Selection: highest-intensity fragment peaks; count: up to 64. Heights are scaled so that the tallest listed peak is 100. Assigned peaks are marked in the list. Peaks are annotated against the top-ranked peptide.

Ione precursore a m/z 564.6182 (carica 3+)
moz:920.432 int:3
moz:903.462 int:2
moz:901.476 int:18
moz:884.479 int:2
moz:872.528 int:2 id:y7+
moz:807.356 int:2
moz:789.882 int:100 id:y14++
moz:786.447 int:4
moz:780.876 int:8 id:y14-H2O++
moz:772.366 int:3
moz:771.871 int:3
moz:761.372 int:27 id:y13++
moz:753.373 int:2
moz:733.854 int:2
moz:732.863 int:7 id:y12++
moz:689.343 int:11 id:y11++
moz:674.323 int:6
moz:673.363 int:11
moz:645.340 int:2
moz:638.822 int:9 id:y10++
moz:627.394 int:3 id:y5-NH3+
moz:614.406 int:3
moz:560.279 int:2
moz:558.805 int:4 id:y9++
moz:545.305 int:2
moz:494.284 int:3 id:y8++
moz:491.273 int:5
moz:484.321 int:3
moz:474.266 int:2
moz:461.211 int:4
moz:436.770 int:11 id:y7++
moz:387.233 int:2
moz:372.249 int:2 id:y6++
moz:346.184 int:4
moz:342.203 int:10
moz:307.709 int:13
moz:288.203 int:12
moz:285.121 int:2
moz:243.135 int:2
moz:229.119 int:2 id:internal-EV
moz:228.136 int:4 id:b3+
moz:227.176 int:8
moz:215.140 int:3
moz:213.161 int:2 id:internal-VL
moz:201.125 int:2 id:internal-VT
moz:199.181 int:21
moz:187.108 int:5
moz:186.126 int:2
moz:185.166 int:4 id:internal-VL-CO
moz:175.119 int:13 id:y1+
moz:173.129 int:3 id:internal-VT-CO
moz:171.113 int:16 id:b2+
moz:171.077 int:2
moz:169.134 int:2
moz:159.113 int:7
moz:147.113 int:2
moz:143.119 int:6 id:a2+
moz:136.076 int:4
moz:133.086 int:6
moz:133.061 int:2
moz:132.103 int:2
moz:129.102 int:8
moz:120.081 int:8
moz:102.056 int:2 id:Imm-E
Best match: IGGSTC[Carbamidomethyl]EDEVTVLRR, confident
Mods: carbamidomethylation on C6 | Calculated monoisotopic mass: 1690.8308 Da | Precursor error: +1.1 ppm | Cleavages seen: 10 of 14 | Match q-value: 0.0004 | Measured neutral mass: 1690.833 Da | Stretches of unproven order: V10-R14

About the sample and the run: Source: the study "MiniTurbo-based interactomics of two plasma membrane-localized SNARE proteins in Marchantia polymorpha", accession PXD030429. Source species: Marchantia polymorpha. Proteolysis: trypsin. For these measurements the instrument was Q Exactive and fragmentation was done by HCD.